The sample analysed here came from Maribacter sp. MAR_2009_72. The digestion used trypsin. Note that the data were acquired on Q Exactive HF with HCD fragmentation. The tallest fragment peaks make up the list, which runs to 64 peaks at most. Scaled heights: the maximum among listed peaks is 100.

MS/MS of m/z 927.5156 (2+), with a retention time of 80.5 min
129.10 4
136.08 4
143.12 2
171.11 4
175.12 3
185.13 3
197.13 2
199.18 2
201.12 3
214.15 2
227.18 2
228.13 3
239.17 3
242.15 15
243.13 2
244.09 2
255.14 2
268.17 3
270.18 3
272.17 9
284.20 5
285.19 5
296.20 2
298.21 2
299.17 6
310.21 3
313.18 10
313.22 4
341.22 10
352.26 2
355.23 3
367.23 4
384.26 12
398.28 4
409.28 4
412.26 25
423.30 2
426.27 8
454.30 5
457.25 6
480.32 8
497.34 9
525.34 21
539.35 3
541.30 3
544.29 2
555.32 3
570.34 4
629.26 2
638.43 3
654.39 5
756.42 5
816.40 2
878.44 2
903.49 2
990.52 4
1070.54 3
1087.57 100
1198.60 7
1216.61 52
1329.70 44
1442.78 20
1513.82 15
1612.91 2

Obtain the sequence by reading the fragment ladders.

Neutral mass 1853.017 Da (precursor m/z 927.5156, 2+).

y ions in order from the C-terminus, measured from water plus a proton (19.018):
y1 175.12: +156.10 = R
y2 272.17: +97.05 = P
y4 457.25: +185.08 = a gap, perhaps A + N, or G + Q
y5 570.34: +113.09 = L/I
y6 756.42: +186.08 = W
y7 903.49: +147.07 = F
y8 990.52: +87.03 = S
y9 1087.57: +97.05 = P
y10 1216.61: +129.04 = E
y11 1329.70: +113.09 = L/I
y12 1442.78: +113.08 = L/I
y13 1513.82: +71.04 = A
Interval from the last y ion to the full peptide (MH+): 340.20 = a gap, left open

For the b series, read from the N-terminus and start from a proton (1.007):
b(n) 242.15: +241.14 = a gap, perhaps L/I + Q
b(n) 341.22: +99.07 = V
b(n) 412.26: +71.04 = A
b(n) 525.34: +113.08 = L/I
b(n) 638.43: +113.09 = L/I

Putting the steps together: {241.14}VALLEPSFWL{185.08}PR. This is not a full sequence. Any L could be I.

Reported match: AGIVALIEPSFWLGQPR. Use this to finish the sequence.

- AGI: calculated 241.143, observed 241.14
- GQ: calculated 185.080, observed 185.08
Its calculated mass is 1853.020 Da, and the precursor gives 1853.017.

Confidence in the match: 99%
Ion assignments:
1087.57,y9
1216.61,y10
1329.70,y11
412.26,b5
525.34,b6
1442.78,y12
1513.82,y13
242.15,b3
384.26,a5
341.22,b4
497.34,a6
272.17,y2
1198.60,y10-H2O
299.17,internal-LGQ
457.25,y4
284.20,internal-IVA
756.42,y6
313.22,a4
990.52,y8
171.11,internal-GI
570.34,y5
638.43,b7
175.12,y1
185.13,internal-AL
270.18,internal-GIV
1070.54,y9-NH3
903.49,y7
298.21,internal-ALI
227.18,internal-LI
544.29,y9++
214.15,a3
143.12,internal-GI-CO
199.18,internal-LI-CO
255.14,y2-NH3